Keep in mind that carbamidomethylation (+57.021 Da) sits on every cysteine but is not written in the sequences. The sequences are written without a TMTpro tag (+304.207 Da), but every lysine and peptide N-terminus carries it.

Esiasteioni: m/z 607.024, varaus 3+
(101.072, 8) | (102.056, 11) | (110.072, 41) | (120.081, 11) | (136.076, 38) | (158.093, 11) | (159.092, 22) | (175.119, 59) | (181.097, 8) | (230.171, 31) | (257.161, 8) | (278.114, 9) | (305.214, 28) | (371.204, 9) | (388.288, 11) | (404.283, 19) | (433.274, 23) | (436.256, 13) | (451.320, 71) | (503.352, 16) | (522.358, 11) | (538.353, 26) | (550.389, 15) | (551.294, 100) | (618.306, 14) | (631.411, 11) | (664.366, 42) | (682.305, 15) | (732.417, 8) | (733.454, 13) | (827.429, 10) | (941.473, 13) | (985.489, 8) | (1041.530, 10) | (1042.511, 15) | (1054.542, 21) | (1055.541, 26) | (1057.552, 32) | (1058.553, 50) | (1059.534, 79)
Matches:
- LGEGAAESLHVK - 0.90
Modified residues: only the fixed ones
Explained intensity: 22%
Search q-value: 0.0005
Neutral mass: 1818.050 Da
Fragment matches: y1+ +K (451.32) | y2+ +V (550.39) | b5+ (732.42) | y10-NH3++ (664.37) | imm(E) (102.06) | imm(H) (110.07) | intact tag (305.21)

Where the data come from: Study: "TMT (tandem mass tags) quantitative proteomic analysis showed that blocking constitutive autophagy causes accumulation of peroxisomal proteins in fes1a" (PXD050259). Organism(s): Arabidopsis thaliana. Conditions of this sample: material: seedlings; medium: MS solid medium. Proteins were subjected to digestion with trypsin. Instrument: Q Exactive HF (fragmentation by HCD).